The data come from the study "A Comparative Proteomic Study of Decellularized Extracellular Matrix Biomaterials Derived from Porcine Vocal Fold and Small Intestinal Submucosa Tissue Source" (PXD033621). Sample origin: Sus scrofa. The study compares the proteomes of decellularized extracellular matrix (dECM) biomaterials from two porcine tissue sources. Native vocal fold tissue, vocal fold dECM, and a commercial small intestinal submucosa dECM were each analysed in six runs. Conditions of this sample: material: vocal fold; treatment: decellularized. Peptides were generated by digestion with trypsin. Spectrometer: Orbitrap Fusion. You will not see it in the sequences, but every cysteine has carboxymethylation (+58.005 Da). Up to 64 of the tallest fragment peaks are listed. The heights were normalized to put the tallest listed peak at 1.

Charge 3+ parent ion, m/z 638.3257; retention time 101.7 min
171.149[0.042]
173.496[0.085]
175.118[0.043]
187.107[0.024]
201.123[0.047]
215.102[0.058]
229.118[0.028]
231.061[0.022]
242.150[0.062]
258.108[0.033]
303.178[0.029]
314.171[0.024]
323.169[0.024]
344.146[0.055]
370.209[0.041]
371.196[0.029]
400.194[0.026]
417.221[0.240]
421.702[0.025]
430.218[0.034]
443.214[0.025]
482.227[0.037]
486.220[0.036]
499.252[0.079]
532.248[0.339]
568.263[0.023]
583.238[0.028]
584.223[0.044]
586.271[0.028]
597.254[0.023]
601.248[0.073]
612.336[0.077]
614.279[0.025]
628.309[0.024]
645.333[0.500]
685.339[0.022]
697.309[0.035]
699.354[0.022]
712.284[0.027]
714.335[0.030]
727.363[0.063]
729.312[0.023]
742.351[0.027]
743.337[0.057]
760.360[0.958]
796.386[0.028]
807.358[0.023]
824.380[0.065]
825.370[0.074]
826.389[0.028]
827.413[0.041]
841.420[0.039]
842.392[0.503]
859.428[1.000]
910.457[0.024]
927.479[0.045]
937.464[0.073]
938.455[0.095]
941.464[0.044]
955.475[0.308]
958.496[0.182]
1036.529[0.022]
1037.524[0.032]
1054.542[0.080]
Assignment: LQQELDDLVVDLDNQR, 99%
Elemental formula: C80H133N23O31
Calculated mass: 1911.9538 Da
Precursor error: +0.8 ppm
Matched intensity: 90%
Bonds covered: 14 of 15
Measured neutral mass: 1911.955 Da
Assigned peaks:
| m/z | ion |
|---|---|
| 175.118 | y1 |
| 187.107 | int. VD-CO |
| 201.123 | int. LD-CO |
| 215.102 | int. VD |
| 229.118 | int. LD |
| 231.061 | int. DD |
| 242.150 | b2 |
| 258.108 | int. QE |
| 303.178 | y2 |
| 314.171 | int. VVD |
| 323.169 | y5++ |
| 344.146 | int. LDD |
| 370.209 | b3 |
| 371.196 | int. QEL |
| 400.194 | y3-NH3 |
| 417.221 | y3 |
| 421.702 | y7-NH3++ |
| 430.218 | y7++ |
| 443.214 | int. DDLV |
| 482.227 | b4-NH3 |
| 486.220 | int. QELD |
| 499.252 | b4 |
| 532.248 | y4 |
| 612.336 | b5 |
| 628.309 | y5-NH3 |
| 645.333 | y5 |
| 699.354 | y12-NH3++ |
| 727.363 | b6 |
| 742.351 | y6-H2O |
| 743.337 | y6-NH3 |
| 760.360 | y6 |
| 824.380 | b7-H2O |
| 825.370 | b7-NH3 |
| 827.413 | y14-H2O++ |
| 841.420 | y7-H2O |
| 842.392 | b7 |
| 859.428 | y7 |
| 927.479 | a8 |
| 937.464 | b8-H2O |
| 938.455 | b8-NH3 |
| 941.464 | y8-NH3 |
| 955.475 | b8 |
| 958.496 | y8 |
| 1036.529 | b9-H2O |
| 1037.524 | b9-NH3 |
| 1054.542 | b9 |